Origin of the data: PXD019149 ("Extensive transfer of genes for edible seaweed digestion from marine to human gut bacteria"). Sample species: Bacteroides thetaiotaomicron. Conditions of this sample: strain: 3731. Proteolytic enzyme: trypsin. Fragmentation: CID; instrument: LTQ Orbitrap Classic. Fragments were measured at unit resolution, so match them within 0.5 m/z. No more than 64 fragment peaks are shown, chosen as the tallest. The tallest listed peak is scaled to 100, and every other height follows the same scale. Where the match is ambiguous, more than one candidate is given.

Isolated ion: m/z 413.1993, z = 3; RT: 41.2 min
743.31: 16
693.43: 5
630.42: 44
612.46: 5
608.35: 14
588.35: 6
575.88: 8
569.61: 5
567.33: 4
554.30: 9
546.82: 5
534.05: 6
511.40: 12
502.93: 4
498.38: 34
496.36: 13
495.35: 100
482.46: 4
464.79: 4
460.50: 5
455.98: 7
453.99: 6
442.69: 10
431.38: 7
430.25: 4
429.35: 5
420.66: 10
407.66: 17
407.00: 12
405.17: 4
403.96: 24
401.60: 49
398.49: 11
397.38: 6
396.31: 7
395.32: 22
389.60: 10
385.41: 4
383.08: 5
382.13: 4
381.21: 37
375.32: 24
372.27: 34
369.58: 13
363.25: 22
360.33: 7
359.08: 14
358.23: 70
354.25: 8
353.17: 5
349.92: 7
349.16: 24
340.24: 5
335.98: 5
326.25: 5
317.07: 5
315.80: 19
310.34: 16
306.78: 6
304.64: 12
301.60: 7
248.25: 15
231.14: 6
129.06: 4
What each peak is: y4 2+ 248.25; y5 2+ 304.64; y2 310.34; b5 2+ 315.80; a3 326.25; b3 354.25; y3-H2O or b6-H2O 2+ 363.25; y6 2+ 369.58; b6 2+ 372.27; y3 381.21; y3 isotope 382.13; b7 2+ 429.35; y7 2+ 442.69; b8 2+ 464.79; y4 495.35; y4 isotope 496.36; y8 2+ 511.40; y9 2+ 575.88; y5 608.35; b5 630.42; b6 743.31
What it could be:
#1 SEHFEINAYK, probability 99%
Modified residues: none
Formula: C56H80N14O18
Monoisotopic mass: 1236.5775 Da
Share of listed intensity explained: 46%
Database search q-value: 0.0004
From protein: 3-isopropylmalate dehydratase small subunit (leuD, A0A0P0FCJ6)
Taxon: Bacteroides thetaiotaomicron
Precursor neutral mass: 1236.576 Da
Stretches of unproven order: Y9-K10